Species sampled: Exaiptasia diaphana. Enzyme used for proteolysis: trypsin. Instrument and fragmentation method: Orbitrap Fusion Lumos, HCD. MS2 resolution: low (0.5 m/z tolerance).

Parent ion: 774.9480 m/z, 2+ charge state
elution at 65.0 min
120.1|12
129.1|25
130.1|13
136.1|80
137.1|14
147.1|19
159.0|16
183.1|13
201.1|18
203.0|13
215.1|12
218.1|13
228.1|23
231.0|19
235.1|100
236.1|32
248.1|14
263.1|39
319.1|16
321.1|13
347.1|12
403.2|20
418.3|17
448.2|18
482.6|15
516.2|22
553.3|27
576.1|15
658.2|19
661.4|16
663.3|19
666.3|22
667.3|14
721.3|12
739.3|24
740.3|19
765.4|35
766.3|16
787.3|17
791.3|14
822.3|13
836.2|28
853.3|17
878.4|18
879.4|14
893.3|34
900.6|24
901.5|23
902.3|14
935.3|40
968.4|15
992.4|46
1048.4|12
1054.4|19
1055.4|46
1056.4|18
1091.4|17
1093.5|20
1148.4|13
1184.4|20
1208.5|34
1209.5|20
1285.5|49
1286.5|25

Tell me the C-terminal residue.
Residue: arginine (R).

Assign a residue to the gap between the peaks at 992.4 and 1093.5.
The distance between the peaks is 101.1, which fits the residue mass of threonine (T), 101.0.

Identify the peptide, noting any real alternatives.
AGVIDTNLVLHQLR, probability 99%

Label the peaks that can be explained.
m/z 553.3: y4
m/z 666.3: y5
m/z 765.4: y6
m/z 878.4: y7
m/z 992.4: y8
m/z 1093.5: y9
m/z 1208.5: y10
m/z 661.4: y11^2
m/z 739.3: y13^2
m/z 129.1: b2
m/z 228.1: b3
m/z 766.3: y6 M+1
m/z 1209.5: y10 M+1

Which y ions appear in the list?
y4, y5, y6, y7, y8, y9, y10, y11 and y13.